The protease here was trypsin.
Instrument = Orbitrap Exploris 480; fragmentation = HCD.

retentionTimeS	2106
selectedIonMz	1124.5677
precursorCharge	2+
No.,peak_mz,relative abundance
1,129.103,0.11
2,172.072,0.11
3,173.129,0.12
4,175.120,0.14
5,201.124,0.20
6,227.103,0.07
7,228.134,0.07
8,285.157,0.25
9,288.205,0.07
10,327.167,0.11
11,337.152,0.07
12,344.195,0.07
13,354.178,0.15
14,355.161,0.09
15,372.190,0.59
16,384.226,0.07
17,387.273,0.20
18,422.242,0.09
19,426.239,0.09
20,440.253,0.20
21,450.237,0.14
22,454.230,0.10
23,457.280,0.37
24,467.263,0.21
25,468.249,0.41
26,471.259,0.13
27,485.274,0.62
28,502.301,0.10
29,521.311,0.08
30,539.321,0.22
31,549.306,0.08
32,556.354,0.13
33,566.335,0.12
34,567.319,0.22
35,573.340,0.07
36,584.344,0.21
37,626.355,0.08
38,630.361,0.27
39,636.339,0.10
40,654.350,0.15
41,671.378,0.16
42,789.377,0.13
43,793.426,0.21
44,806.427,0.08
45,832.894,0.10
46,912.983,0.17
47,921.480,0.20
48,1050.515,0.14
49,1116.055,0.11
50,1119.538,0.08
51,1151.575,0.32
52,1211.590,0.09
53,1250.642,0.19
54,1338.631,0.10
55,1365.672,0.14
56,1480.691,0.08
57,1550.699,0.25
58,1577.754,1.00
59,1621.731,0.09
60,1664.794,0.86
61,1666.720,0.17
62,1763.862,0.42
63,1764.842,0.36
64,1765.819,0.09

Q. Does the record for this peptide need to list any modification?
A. Negative.

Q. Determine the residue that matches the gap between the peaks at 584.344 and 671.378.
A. The gap equals 87.034 and corresponds to serine (S), which has a residue mass of 87.032.

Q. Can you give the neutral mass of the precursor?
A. Evaluating 2 × (m/z − 1.00728) gives 2247.121 Da.

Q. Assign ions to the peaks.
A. 175.120 [y1]; 288.205 [y2]; 387.273 [y3]; 502.301 [y4]; 573.340 [y5]; 630.361 [y6]; 793.426 [y7]; 921.480 [y8]; 1151.575 [y10]; 1250.642 [y11]; 1365.672 [y12]; 1480.691 [y13]; 1577.754 [y14]; 789.377 [y14++]; 1664.794 [y15]; 832.894 [y15++]; 1763.862 [y16]; 201.124 [b2]; 372.190 [b4]; 485.274 [b5]; 584.344 [b6]; 671.378 [b7]; 354.178 [b4-H2O]; 355.161 [b4-NH3]; 467.263 [b5-H2O]; 468.249 [b5-NH3]; 566.335 [b6-H2O]; 567.319 [b6-NH3]; 654.350 [b7-NH3]; 173.129 [a2]; 344.195 [a4]; 457.280 [a5]; 1116.055 [p-NH3++]; 172.072 [internal GN]; 228.134 [internal NI]; 285.157 [internal LGN]; 384.226 [internal GNIV]

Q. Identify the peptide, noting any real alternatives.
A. SLGNIVSPDDVTEQYGADVLR (99%)

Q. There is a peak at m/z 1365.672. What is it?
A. m/z: 1365.672 | Ion: y12 | Description: the last 12 residues (DVTEQYGADVLR), charge 1+

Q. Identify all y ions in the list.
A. y1, y2, y3, y4, y5, y6, y7, y8, y10, y11, y12, y13, y14, y15 and y16.

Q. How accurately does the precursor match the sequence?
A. The theoretical value, m/z 1124.5582, yields a relative error of +8.4 ppm.